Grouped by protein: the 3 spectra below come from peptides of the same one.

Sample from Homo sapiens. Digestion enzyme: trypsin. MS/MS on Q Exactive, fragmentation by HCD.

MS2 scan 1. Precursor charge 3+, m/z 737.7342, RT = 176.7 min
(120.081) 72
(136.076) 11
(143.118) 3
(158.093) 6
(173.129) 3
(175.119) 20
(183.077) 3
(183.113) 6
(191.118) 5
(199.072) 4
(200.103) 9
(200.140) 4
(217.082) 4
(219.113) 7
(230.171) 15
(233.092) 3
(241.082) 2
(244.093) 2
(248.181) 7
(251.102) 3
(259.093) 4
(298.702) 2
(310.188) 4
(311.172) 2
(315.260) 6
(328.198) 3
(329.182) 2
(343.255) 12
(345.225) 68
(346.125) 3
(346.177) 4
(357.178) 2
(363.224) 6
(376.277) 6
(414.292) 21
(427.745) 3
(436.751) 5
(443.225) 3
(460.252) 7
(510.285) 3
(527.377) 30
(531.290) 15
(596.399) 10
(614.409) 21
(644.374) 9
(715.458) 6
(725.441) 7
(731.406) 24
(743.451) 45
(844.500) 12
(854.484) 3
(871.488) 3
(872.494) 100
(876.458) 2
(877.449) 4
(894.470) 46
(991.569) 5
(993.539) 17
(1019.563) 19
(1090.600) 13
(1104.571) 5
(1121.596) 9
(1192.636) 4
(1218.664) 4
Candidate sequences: {"[+229.1629]-IALSEEFAQVYSLADGIR": "confident"}
Peak annotations: b6 872.494, immonium F 120.081, y3 345.225, y8 894.470, b5 743.451, b3 527.377, y7 731.406, b2 414.292, b4 614.409, y1 175.119, b7 1019.563, y9 993.539, y5 531.290, cleaved tag 230.171, b8 1090.600, a6 844.500, b1 343.255, immonium Y 136.076, b4-H2O 596.399, AQ internal 200.103, y10 1121.596, y6 644.374, b5-H2O 725.441, FA internal 219.113, y4 460.252, a5 715.458, y1-NH3 158.093, a1 315.260, y10-NH3 1104.571, a7 991.569, FA-CO internal 191.118, b9 1218.664, EE internal 259.093, y8-NH3 877.449, SE internal 217.082, SE-H2O internal 199.072, y11 1192.636, y3-NH3 328.198, y4-NH3 443.225, b6-H2O 854.484, YS internal 251.102, SEE internal 346.125, YS-H2O internal 233.092, y8-H2O 876.458, LADG internal 357.178, EE-H2O internal 241.082, ADG internal 244.093

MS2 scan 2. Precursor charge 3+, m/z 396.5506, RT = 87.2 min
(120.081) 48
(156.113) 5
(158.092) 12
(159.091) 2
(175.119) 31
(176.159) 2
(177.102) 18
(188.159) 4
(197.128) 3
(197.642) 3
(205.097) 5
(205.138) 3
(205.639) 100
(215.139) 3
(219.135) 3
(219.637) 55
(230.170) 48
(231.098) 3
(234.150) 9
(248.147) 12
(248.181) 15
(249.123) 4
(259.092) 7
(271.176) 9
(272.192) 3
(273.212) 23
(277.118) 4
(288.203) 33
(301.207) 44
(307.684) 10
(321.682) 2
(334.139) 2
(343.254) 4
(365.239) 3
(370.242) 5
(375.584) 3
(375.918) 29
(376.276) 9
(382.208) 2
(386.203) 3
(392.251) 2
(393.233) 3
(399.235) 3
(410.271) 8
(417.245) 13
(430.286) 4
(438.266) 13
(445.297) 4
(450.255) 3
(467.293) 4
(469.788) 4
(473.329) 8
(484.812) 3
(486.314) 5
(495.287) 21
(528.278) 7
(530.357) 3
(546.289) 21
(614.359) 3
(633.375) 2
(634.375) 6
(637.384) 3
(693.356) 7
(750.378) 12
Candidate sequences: {"[+229.1629]-AHGFEEIR": "confident"}
Peak annotations: b2 2+ 219.637, immonium F 120.081, cleaved tag 230.170, b1 301.207, y2 288.203, y1 175.119, a1 273.212, b3 495.287, y4 546.289, GF-CO internal 177.102, b2 438.266, y3 417.245, b3 2+ 248.147, y1-NH3 158.092, y6 750.378, y2-NH3 271.176, a2 410.271, y5 693.356, y4-H2O 528.278, EE internal 259.092, GF internal 205.097, a3 467.293, FE internal 277.118, FE-CO internal 249.123, b5 2+ 386.203, EE-CO internal 231.098, y3-H2O 399.235, GFE internal 334.139, b4 2+ 321.682

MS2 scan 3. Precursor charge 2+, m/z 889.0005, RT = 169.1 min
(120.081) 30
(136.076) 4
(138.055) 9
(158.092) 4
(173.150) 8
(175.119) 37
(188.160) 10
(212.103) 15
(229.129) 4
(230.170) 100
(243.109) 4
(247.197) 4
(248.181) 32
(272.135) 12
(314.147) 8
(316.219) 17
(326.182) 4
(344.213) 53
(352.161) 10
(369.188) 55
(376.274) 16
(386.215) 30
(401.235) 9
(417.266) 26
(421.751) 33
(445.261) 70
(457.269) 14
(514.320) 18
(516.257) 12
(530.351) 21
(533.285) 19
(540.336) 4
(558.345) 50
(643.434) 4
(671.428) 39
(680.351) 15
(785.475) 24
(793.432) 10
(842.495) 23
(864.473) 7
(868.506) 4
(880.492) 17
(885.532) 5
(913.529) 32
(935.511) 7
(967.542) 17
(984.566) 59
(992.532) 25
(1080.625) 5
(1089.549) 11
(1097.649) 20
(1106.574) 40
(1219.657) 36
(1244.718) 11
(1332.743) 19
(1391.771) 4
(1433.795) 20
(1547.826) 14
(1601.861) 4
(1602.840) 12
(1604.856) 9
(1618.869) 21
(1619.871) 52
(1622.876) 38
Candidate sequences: {"[+229.1629]-NTLLNGAAIFFPNR": "confident"}
Peak annotations: cleaved tag 230.170, b2 445.261, b8 984.566, y3-NH3 369.188, b1 344.213, b3 558.345, y10 1106.574, b4 671.428, y1 175.119, y11 1219.657, b7 913.529, immonium F 120.081, y3 386.215, a2 417.266, y9 992.532, b5 785.475, b6 842.495, a3 530.351, y13 1433.795, b9 1097.649, y12 1332.743, y4 533.285, a1 316.219, prec-NH3 2+ 880.492, b8-NH3 967.542, PN internal 212.103, y5 680.351, y4-NH3 516.257, y2-NH3 272.135, b10 1244.718, y10-NH3 1089.549, y6 793.432, NGAA internal 314.147, y8 935.511, y7 864.473, b9-NH3 1080.625, a7 885.532, NGA internal 243.109, b3-H2O 540.336, y1-NH3 158.092, a4 643.434

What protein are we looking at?
Zinc finger ZZ-type and EF-hand domain-containing protein 1 (ZZEF1, O43149).